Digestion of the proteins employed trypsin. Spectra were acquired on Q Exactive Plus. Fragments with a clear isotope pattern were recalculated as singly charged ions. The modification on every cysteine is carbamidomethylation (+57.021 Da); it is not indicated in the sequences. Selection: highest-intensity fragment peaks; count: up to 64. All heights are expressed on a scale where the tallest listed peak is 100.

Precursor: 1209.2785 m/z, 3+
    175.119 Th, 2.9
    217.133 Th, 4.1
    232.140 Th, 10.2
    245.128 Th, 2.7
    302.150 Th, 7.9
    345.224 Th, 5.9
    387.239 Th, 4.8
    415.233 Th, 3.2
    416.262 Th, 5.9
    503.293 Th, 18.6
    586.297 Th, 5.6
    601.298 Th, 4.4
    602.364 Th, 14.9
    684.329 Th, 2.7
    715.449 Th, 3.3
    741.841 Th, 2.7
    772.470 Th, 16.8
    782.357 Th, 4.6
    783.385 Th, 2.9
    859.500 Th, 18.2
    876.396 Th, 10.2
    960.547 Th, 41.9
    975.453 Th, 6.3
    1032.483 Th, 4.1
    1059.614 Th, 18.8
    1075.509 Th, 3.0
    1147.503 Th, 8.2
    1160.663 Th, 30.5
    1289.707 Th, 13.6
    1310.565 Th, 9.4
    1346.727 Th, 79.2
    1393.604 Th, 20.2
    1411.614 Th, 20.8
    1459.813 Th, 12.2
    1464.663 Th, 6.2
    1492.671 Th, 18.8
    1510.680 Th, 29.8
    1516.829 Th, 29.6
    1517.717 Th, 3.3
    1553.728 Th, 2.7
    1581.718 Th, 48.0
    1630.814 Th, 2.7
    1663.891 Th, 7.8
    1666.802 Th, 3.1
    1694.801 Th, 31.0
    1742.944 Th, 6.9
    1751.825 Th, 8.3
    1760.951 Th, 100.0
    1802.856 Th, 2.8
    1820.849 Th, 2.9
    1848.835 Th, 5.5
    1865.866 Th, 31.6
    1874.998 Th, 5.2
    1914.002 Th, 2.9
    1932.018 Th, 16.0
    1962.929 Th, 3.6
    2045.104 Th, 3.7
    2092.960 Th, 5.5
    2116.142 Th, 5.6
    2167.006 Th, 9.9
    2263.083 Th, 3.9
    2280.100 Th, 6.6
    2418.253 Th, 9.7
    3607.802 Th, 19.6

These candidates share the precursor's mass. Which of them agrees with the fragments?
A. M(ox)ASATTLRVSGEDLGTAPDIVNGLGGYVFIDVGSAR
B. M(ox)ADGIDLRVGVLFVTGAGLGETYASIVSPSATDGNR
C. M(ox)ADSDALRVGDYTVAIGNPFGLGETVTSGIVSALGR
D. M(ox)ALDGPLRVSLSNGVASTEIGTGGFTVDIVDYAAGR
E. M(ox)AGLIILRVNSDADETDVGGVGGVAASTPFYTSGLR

C

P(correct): 98%
Explained peaks:
175.119 y1
217.133 internal PF-CO
232.140 y2
245.128 internal PF
302.150 internal PFG
345.224 y3
415.233 internal PFGL
416.262 y4
503.293 y5
601.298 internal PFGLGE
602.364 y6
715.449 y7
772.470 y8
782.357 b15-H2O²⁺
859.500 y9
876.396 b8
960.547 y10
975.453 b9
1032.483 b10
1059.614 y11
1147.503 b11
1160.663 y12
1289.707 y13
1310.565 b12
1346.727 y14
1393.604 b13-H2O
1411.614 b13
1459.813 y15
1492.671 b14-H2O
1510.680 b14
1516.829 y16
1517.717 b15-CH4SO
1553.728 a15
1581.718 b15
1630.814 b16-CH4SO
1663.891 y17
1666.802 a16
1694.801 b16
1742.944 y18-H2O
1751.825 b17
1760.951 y18
1848.835 b18-NH3
1865.866 b18
1874.998 y19
1914.002 y20-H2O
1932.018 y20
1962.929 b19
2045.104 y21
2092.960 b20-NH3
2116.142 y22
2167.006 b21
2263.083 b22-NH3
2280.100 b22